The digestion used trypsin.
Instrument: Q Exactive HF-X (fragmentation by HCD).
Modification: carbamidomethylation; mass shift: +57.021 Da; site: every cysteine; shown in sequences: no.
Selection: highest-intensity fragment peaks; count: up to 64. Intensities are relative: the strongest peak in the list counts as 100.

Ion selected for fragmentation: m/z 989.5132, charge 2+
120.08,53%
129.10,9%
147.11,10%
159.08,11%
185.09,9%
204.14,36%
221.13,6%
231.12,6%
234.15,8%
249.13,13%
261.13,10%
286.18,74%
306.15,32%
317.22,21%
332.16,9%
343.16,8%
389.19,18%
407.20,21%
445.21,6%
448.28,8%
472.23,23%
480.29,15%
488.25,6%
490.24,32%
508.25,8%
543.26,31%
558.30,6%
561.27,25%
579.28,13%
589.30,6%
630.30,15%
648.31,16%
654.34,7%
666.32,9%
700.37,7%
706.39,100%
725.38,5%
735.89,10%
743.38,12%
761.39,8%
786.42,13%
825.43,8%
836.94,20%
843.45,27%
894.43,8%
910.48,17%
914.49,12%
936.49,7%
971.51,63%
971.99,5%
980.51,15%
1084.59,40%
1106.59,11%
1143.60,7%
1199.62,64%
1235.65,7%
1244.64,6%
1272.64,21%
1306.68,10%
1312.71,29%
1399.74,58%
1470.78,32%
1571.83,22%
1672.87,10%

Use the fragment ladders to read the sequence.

The precursor ion (m/z 989.5132, charge 2+) has a neutral mass of 1977.012 Da.

The y series is read from the C-terminus and starts from water plus a proton (19.018):
y1 147.11: +128.09 = K
y2 204.14: +57.03 = G
y3 317.22: +113.08 = L/I
y4 480.29: +163.07 = Y
y6 706.39: +226.10 = possibly E + P (order not shown)
y7 843.45: +137.06 = H
y8 914.49: +71.04 = A
y9 971.51: +57.02 = G
y10 1084.59: +113.08 = L/I
y11 1199.62: +115.03 = D
y12 1312.71: +113.09 = L/I
y13 1399.74: +87.03 = S
y14 1470.78: +71.04 = A
y15 1571.83: +101.05 = T
y16 1672.87: +101.04 = T
Subtracting the last y ion from MH+: 305.15 = an unresolved gap

b series, read from the N-terminus, starting from a proton (1.007):
b2 159.08: +158.07 = possibly A + S, or G + T (order not shown)
b3 306.15: +147.07 = F
b4 407.20: +101.05 = T
b5 508.25: +101.05 = T
b6 579.28: +71.03 = A
b7 666.32: +87.04 = S
b9 894.43: +228.11 = possibly D + L/I, or E + V, or M + P (order not shown)
b 1272.64: +378.21 = an unresolved gap

Reading, N- to C-terminus: [gap 158.07]FTTASLDLGAH[gap 226.10]YLGK (unresolved stretches are given as masses). I and L are not distinguished.

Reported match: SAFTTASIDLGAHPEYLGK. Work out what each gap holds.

SA accounts for the 158.07 gap (calc. 158.069).
PE accounts for the 226.10 gap (calc. 226.095).
The whole peptide comes to 1976.984 Da, against 1977.012 measured.

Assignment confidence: 0.99
Annotated peaks:
imm(F): 120.08
y1-H2O: 129.10
y1: 147.11
b2: 159.08
y2: 204.14
internal FT-CO: 221.13
internal FT-H2O: 231.12
internal FT: 249.13
b3: 306.15
y3: 317.22
b4-H2O: 389.19
b4: 407.20
y4: 480.29
b5-H2O: 490.24
b5: 508.25
b6-H2O: 561.27
b6: 579.28
b7-H2O: 648.31
b7: 666.32
y13 2+: 700.37
y6: 706.39
y14 2+: 735.89
b8-H2O: 761.39
y15 2+: 786.42
y7-H2O: 825.43
y16 2+: 836.94
y7: 843.45
b9: 894.43
y17 2+: 910.48
y8: 914.49
y9: 971.51
prec-H2O 2+: 980.51
y10: 1084.59
y11: 1199.62
a13: 1244.64
b13: 1272.64
y12: 1312.71
y13: 1399.74
y14: 1470.78
y15: 1571.83
y16: 1672.87